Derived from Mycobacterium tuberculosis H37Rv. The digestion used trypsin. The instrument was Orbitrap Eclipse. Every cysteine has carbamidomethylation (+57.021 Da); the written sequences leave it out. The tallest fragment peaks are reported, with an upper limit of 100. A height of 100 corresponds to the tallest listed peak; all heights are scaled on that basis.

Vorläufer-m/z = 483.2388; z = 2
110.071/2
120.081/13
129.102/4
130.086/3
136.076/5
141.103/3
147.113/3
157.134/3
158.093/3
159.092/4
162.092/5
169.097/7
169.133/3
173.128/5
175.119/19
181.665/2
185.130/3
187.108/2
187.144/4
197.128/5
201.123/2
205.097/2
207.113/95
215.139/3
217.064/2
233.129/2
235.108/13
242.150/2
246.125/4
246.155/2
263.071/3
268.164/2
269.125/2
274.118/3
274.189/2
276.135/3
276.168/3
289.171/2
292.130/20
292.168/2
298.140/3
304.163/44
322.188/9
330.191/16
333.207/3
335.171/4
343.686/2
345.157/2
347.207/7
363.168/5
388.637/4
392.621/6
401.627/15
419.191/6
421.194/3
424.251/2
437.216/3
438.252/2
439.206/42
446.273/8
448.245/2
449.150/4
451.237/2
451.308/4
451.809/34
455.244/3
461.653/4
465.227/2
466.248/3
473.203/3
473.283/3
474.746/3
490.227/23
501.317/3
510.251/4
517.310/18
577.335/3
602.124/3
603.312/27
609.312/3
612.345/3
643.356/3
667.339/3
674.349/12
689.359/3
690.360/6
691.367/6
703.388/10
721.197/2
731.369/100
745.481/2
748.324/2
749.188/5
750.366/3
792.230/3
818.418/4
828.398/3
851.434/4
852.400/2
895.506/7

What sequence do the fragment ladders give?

Converting the precursor at m/z 483.2388 (2+) to neutral mass gives 964.463 Da.

Take water plus a proton (19.018) as the start and read the y series from the C-terminus:
y1 175.119: +156.101 = R
y2 304.163: +129.044 = E
y3 419.191: +115.028 = D
y4 490.227: +71.036 = A
y5 603.312: +113.085 = L/I
y6 674.349: +71.037 = A
y7 731.369: +57.020 = G
End of the y ladder to MH+: 234.10 = a gap that could be A + Y, or F + S, or H + P

b ladder (N-terminus first), start = proton (1.007):
b2 235.108: +234.101 = a gap that could be A + Y, or F + S, or H + P
b3 292.130: +57.022 = G
b4 363.168: +71.038 = A

Together the steps give [234.101]GALADER, with each open stretch written as its mass. Read L as L or I.

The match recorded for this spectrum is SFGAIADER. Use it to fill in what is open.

234.101 Da is SF, whose residues add up to 234.100.
The peptide's calculated mass is 964.461 Da.

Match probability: 99%
Fragment annotation:
731.369,y7
207.113,a2
304.163,y2
603.312,y5
490.227,y4
292.130,b3
175.119,y1
235.108,b2
120.081,Imm-F
674.349,y6
419.191,y3
363.168,b4
335.171,a4
157.134,internal AI-CO
473.203,y4-NH3
158.093,y1-NH3
185.130,internal AI
274.118,b3-H2O
276.135,internal FGA
205.097,internal FG
345.157,b4-H2O
242.150,internal GAI